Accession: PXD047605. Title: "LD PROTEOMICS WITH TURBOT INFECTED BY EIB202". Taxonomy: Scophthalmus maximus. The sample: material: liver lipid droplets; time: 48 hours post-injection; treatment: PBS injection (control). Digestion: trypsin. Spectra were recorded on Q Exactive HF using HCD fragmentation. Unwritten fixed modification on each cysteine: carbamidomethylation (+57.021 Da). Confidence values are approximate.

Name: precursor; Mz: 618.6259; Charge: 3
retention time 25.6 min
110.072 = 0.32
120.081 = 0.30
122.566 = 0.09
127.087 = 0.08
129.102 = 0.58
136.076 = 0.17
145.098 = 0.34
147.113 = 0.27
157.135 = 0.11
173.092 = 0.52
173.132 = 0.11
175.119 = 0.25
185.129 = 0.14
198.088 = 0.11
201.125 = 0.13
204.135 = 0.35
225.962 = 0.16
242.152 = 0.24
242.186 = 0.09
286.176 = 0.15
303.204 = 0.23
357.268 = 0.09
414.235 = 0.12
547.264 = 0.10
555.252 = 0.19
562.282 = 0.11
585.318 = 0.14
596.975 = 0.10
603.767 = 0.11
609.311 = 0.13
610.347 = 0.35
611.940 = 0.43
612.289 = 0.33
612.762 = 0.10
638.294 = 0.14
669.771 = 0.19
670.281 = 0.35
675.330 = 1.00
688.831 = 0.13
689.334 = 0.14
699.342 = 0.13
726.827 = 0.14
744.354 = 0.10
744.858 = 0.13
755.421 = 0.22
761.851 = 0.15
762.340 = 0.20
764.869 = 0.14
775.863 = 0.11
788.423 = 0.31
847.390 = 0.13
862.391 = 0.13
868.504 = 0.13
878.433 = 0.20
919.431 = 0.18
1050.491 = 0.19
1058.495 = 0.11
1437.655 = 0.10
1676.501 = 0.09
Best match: TAIQTAAM(+15.99)DM(+15.99)LGGEEVGK (very high, 99%)
Precursor mass error: +0.6 ppm | Explained intensity: 36% | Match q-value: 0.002 | Residues whose order the peaks leave open: T1-A2, T5-M8, G12-E15
Labelled peaks: y1-18 = 129.102, a2 = 145.098, y1 = 147.113, b2 = 173.092, y2 = 204.135, b3 = 286.176, y3 = 303.204, b4 = 414.235, y7 = 675.330, y8 = 788.423, b9 = 919.431, y10 = 1050.491